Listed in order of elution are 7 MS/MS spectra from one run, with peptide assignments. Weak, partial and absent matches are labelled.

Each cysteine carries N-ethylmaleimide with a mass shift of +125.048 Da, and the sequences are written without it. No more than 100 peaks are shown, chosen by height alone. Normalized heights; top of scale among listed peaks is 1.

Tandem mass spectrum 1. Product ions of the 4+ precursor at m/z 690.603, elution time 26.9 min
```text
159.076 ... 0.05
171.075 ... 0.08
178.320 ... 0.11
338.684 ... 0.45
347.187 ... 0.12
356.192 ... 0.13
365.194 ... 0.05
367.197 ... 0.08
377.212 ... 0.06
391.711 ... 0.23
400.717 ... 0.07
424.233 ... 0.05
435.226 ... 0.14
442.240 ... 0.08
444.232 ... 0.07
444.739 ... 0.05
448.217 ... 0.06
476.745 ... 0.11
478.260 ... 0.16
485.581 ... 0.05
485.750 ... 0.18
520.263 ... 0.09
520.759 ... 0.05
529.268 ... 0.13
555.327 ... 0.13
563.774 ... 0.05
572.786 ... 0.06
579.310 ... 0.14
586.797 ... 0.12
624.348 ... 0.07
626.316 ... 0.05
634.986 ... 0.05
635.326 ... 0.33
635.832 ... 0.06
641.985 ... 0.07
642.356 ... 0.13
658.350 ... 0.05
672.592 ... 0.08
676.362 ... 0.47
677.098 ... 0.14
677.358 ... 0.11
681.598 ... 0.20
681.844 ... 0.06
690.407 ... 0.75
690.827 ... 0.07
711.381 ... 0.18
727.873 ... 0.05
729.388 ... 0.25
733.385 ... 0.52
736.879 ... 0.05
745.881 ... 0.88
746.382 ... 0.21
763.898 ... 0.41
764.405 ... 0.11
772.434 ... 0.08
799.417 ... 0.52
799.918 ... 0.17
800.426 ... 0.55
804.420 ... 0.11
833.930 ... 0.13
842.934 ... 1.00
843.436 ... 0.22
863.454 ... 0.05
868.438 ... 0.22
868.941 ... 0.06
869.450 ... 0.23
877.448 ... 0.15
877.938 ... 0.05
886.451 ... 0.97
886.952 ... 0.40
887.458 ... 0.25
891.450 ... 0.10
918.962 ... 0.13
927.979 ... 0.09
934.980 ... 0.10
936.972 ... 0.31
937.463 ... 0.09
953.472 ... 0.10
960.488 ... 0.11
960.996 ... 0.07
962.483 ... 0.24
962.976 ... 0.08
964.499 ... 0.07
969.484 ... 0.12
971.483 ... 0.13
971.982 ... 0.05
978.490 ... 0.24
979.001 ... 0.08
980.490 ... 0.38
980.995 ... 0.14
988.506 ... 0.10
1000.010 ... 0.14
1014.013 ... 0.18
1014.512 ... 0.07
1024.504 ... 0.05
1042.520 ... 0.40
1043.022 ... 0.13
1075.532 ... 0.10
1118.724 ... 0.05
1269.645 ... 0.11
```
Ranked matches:
1. RPSTLSSASTSSATRPPPSSAGPTTTTR, very strong, 99%
Formula: C112H191N37O44; Bond coverage: 22 of 27; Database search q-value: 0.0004; Protein's organism: Rhodotorula toruloides
Fragment ions: 159.08 int(SA), 338.68 y6(2+), 356.19 b7-H2O(2+), 365.19 b7(2+), 367.20 y7(2+), 377.21 y3, 391.71 b8-H2O(2+), 400.72 b8(2+), 424.23 b4-H2O, 435.23 b9-H2O(2+), 442.24 b4, 444.23 b9(2+), 478.26 y4, 485.75 b10-H2O(2+), 529.27 b11-H2O(2+), 555.33 b5, 572.79 b12-H2O(2+), 579.31 y5, 586.80 y12(2+), 624.35 b6-H2O, 626.32 y13-H2O(2+), 635.33 y13(2+), 635.83 y13(2+) iso1, 642.36 b6, 658.35 y6-H2O, 676.36 y6, 711.38 b7-H2O, 729.39 b7, 733.39 y7, 736.88 b15-H2O(2+), 745.88 b15(2+), 746.38 b15(2+) iso1, 763.90 y15(2+), 764.41 y15(2+) iso1, 772.43 a8, 799.42 y16(2+), 799.92 y16(2+) iso1, 800.43 b8, 804.42 y8, 833.93 b17-H2O(2+), 842.93 b17(2+), 843.44 b17(2+) iso1, 868.44 y27(3+), 869.45 b9-H2O, 877.45 y18-H2O(2+), 877.94 y18-NH3(2+), 886.45 y18(2+), 886.95 y18(2+) iso1, 887.46 y18(2+) iso2, 891.45 y9, 927.98 y19-H2O(2+), 934.98 b19(2+), 936.97 y19(2+), 969.48 b20-H2O(2+), 971.48 b10-NH3, 978.49 y10, 980.49 y20(2+), 981.00 y20(2+) iso1, 988.51 b10, 1014.01 b21(2+), 1014.51 b21(2+) iso1, 1042.52 b22(2+), 1043.02 b22(2+) iso1, 1075.53 b11, 1269.65 y13

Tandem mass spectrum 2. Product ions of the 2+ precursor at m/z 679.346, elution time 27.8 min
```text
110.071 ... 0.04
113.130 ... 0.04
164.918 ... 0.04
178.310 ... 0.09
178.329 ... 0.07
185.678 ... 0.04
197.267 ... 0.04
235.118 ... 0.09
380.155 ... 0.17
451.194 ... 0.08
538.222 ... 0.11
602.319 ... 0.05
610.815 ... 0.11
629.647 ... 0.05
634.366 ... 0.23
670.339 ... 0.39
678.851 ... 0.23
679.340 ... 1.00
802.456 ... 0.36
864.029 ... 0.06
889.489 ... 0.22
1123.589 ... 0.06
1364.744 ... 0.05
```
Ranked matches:
1. EPNGASPAPPPAPR, weak, 60%
Fragment ions: 380.16 b4-H2O, 451.19 b5-H2O, 538.22 b6-H2O, 634.37 y6, 670.34 parent-H2O(2+), 802.46 y8, 889.49 y9

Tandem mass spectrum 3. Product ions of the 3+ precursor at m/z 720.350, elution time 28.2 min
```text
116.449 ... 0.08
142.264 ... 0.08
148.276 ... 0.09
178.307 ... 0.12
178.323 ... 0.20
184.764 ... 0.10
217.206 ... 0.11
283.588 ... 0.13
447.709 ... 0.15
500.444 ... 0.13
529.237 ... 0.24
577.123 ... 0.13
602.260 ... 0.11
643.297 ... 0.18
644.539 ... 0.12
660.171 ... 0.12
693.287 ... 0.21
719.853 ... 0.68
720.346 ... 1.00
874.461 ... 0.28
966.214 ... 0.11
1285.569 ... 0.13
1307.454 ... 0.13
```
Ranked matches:
1. RELHGDGEYVEPGATNTVSK, weak, 60%
Fragment ions: 447.71 b8(2+), 529.24 b9(2+), 643.30 b11(2+), 720.35 parent(3+), 874.46 y9, 1285.57 b11

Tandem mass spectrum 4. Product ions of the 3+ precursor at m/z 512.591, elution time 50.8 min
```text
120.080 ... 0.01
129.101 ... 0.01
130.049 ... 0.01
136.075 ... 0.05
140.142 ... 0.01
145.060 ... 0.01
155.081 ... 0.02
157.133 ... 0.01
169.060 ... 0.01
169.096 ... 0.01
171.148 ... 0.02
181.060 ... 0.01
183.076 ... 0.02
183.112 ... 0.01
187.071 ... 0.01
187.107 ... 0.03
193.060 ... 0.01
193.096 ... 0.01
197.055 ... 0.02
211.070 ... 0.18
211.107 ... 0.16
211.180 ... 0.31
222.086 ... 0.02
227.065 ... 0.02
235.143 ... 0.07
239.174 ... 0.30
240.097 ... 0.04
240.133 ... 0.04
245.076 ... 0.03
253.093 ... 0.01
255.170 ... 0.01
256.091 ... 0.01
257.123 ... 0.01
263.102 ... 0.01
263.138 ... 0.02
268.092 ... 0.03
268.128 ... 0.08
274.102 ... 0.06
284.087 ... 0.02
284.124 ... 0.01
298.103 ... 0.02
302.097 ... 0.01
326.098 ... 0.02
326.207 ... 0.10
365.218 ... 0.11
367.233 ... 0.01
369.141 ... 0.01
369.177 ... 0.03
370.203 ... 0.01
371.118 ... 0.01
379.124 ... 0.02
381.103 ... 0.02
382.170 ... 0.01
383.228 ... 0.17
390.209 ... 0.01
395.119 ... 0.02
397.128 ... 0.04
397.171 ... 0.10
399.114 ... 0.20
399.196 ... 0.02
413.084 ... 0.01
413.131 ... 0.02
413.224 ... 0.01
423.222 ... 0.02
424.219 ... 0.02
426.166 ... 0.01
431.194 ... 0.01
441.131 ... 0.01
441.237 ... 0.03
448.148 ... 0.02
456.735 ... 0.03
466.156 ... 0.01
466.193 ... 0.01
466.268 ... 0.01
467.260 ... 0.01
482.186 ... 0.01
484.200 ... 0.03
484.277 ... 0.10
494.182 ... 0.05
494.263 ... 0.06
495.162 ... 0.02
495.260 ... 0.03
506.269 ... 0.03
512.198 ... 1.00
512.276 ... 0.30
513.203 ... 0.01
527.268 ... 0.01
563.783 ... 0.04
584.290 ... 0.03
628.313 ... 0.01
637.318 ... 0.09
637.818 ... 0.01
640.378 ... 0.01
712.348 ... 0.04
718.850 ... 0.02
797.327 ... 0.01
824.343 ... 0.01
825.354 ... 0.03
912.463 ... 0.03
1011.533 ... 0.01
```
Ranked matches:
1. VYFDVSIQGHSAGR, strong, 90%
Formula: C68H102N20O21; Bond coverage: 9 of 13; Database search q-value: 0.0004
Fragment ions: 120.08 imm(F), 136.08 imm(Y), 235.14 a2, 263.14 b2, 390.21 y4, 456.74 y9(2+), 506.27 y10(2+), 527.27 y5, 563.78 y11(2+), 584.29 y6, 628.31 y12-H2O(2+), 637.32 y12(2+), 637.82 y12(2+) iso1, 712.35 y7, 718.85 y13(2+), 912.46 y9, 1011.53 y10

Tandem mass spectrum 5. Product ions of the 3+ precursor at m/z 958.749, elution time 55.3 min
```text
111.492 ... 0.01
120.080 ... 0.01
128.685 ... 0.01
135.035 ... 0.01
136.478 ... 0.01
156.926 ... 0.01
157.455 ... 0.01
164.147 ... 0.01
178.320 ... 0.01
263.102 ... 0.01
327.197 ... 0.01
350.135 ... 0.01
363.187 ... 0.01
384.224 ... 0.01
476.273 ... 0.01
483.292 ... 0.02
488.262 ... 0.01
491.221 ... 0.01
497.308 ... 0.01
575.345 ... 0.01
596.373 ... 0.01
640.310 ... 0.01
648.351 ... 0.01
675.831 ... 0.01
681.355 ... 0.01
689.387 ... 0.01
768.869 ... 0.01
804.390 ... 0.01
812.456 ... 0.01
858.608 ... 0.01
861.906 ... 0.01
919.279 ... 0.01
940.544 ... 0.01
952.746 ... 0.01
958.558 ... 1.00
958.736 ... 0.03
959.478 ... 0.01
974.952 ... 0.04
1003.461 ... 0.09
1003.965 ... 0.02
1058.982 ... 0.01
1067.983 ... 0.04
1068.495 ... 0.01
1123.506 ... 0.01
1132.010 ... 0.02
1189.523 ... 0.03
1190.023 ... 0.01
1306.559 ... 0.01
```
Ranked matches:
1. FDSFDQEGPEDAWASSRPANGSAGGYR, strong, 90%
Formula: C123H172N36O45; Bond coverage: 12 of 26; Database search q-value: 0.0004
Fragment ions: 120.08 imm(F), 263.10 b2, 350.14 b3, 640.31 y13(2+), 675.83 y14(2+), 768.87 y15(2+), 804.39 y16(2+), 861.91 y17(2+), 952.75 parent-H2O(3+), 974.95 y19(2+), 1003.46 y20(2+), 1003.97 y20(2+) iso1, 1058.98 y21-H2O(2+), 1067.98 y21(2+), 1123.51 y22-NH3(2+), 1132.01 y22(2+), 1189.52 y23(2+), 1190.02 y23(2+) iso1

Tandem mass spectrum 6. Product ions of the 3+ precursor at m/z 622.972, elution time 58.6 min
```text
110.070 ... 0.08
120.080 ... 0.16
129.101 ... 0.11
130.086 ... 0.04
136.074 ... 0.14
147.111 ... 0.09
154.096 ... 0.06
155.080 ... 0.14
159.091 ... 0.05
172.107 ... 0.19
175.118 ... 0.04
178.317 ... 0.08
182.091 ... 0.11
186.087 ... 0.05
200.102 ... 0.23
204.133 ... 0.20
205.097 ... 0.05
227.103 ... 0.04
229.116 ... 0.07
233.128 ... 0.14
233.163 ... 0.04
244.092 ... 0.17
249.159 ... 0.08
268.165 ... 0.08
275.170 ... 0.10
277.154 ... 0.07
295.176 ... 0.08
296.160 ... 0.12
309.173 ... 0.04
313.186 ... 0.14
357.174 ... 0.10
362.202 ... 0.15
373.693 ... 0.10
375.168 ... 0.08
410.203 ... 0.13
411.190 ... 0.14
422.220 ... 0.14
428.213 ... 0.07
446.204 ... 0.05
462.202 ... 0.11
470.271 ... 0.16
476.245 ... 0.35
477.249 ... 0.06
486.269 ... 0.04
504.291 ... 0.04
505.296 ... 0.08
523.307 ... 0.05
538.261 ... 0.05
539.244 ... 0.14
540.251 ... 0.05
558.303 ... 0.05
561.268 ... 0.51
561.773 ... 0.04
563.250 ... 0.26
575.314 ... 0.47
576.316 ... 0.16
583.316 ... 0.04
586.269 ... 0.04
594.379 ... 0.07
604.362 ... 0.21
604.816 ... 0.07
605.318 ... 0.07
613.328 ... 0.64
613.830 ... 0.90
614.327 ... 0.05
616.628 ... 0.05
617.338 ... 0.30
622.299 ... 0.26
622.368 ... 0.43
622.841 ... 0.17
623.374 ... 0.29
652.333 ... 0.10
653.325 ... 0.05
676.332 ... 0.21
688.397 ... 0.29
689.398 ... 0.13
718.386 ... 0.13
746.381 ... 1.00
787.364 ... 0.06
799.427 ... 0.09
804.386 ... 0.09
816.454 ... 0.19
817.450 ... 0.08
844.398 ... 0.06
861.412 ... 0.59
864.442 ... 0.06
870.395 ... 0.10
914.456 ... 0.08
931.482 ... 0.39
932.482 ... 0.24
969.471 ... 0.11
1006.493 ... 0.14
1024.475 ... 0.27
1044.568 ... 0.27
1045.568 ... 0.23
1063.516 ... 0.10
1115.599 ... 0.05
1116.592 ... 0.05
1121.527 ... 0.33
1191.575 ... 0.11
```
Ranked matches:
1. LRAEFEPYGQITSCK, very strong, 99%
Formula: C83H127N21O26S; Bond coverage: 11 of 14; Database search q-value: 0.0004
Fragment ions: 120.08 imm(F), 129.10 y1-H2O, 130.09 y1-NH3, 136.07 imm(Y), 147.11 y1, 309.17 b5(2+), 373.69 b6(2+), 375.17 y2, 422.22 b7(2+), 446.20 int(PYGQ), 462.20 y3, 470.27 b4, 561.27 y9(2+), 561.77 y9(2+) iso1, 563.25 y4, 617.34 b5, 676.33 y5, 718.39 a6, 746.38 b6, 787.36 y6-NH3, 804.39 y6, 861.41 y7, 1006.49 b8, 1024.48 y8, 1063.52 b9, 1121.53 y9, 1191.58 b10

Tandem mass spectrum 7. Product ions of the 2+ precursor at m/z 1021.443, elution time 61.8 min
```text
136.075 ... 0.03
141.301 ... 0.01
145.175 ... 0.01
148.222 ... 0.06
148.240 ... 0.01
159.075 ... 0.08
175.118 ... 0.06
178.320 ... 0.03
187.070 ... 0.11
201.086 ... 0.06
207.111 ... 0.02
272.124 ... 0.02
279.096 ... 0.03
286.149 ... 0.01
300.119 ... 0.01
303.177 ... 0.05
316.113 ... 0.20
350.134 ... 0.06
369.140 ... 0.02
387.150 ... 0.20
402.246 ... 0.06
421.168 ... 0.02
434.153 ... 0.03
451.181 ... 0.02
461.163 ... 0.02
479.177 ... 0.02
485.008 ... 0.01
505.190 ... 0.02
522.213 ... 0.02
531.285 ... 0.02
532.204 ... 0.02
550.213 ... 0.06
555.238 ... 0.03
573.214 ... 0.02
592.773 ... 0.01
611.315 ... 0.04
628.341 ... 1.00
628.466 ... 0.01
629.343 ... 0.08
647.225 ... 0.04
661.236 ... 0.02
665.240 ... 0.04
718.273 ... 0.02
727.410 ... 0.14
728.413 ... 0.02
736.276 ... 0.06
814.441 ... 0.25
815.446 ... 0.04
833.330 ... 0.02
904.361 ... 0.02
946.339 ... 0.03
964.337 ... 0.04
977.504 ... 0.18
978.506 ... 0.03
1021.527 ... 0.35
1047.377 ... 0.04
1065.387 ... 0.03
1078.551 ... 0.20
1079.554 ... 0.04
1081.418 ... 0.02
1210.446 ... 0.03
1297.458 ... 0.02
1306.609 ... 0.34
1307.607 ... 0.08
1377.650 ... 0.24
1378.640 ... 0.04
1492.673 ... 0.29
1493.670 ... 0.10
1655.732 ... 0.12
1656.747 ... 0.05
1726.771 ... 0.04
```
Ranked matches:
1. DAEAYDACTYSVPEVQR, very strong, 99%
Formula: C87H128N22O33S; Bond coverage: 15 of 16; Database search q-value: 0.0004
Fragment ions: 136.08 imm(Y), 159.08 a2, 175.12 y1, 187.07 b2, 201.09 int(AE), 272.12 int(AEA), 279.10 int(YD), 286.15 y2-NH3, 303.18 y2, 316.11 b3, 350.13 int(AYD), 369.14 b4-H2O, 387.15 b4, 402.25 y3, 421.17 int(AYDA), 479.18 int(EAYD), 531.29 y4, 532.20 b5-H2O, 550.21 b5, 611.32 y5-NH3, 628.34 y5, 629.34 y5 iso1, 647.23 b6-H2O, 665.24 b6, 718.27 b7-H2O, 727.41 y6, 728.41 y6 iso1, 736.28 b7, 814.44 y7, 815.45 y7 iso1, 964.34 b8, 977.50 y8, 978.51 y8 iso1, 1047.38 b9-H2O, 1065.39 b9, 1078.55 y9, 1079.55 y9 iso1, 1297.46 b11-H2O, 1306.61 y10, 1307.61 y10 iso1, 1377.65 y11, 1492.67 y12, 1493.67 y12 iso1, 1655.73 y13, 1656.75 y13 iso1, 1726.77 y14

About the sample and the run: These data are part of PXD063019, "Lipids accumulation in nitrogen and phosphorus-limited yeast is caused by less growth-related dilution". Organisms in this study: Yarrowia lipolytica and Rhodotorula toruloides. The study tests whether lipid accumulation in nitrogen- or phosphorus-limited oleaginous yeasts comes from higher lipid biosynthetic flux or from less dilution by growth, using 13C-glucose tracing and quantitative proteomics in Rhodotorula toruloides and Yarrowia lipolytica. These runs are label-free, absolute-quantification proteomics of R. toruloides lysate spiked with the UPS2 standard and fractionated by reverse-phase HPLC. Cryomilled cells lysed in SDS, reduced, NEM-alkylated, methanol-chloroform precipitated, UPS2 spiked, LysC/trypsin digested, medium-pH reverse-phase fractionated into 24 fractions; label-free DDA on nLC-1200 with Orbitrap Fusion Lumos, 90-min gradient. Recorded for this sample: strain: IFO0880; material: cells; method: label-free data-dependent acquisition, Orbitrap Fusion Lumos. The protease used was trypsin. Fragmentation technique: HCD.